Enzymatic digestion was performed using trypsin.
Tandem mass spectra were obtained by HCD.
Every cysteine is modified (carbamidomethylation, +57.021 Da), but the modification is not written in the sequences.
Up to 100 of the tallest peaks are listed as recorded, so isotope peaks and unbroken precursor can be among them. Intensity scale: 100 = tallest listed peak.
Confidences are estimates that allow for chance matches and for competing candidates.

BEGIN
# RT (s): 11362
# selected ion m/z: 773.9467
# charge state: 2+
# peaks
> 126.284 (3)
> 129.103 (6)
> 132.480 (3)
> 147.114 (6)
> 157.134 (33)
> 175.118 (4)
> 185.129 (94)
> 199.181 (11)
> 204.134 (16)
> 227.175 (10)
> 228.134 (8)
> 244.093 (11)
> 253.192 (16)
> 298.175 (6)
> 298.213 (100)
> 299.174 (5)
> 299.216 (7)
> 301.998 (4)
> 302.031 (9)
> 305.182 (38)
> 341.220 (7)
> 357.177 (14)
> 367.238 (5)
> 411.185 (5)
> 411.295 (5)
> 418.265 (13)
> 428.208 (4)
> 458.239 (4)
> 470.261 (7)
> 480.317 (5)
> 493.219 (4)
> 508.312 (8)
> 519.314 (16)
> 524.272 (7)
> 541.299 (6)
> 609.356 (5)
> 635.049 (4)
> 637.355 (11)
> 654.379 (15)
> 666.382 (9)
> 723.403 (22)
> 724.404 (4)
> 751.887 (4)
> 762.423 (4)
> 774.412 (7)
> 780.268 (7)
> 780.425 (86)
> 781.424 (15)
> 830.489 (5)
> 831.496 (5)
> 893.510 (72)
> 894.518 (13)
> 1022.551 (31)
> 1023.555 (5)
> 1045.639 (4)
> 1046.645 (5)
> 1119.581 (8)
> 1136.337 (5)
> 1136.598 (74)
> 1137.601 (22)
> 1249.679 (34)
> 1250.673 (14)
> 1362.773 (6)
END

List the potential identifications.
ALLLNELGGFTITGK - 99%

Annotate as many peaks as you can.
m/z 129.103: y1-H2O
m/z 147.114: y1
m/z 157.134: a2
m/z 185.129: b2
m/z 199.181: LL-CO internal
m/z 204.134: y2
m/z 227.175: LL internal
m/z 228.134: LN internal
m/z 244.093: NE internal
m/z 298.213: b3
m/z 299.216: b3+i
m/z 305.182: y3
m/z 341.220: LLN internal
m/z 357.177: LNE internal
m/z 411.295: b4
m/z 418.265: y4
m/z 470.261: LLNE internal
m/z 508.312: b5-NH3
m/z 519.314: y5
m/z 637.355: b6-NH3
m/z 654.379: b6
m/z 666.382: y6
m/z 723.403: y7
m/z 724.404: y7+i
m/z 780.425: y8
m/z 781.424: y8+i
m/z 893.510: y9
m/z 894.518: y9+i
m/z 1022.551: y10
m/z 1023.555: y10+i
m/z 1136.598: y11
m/z 1137.601: y11+i
m/z 1249.679: y12
m/z 1250.673: y12+i
m/z 1362.773: y13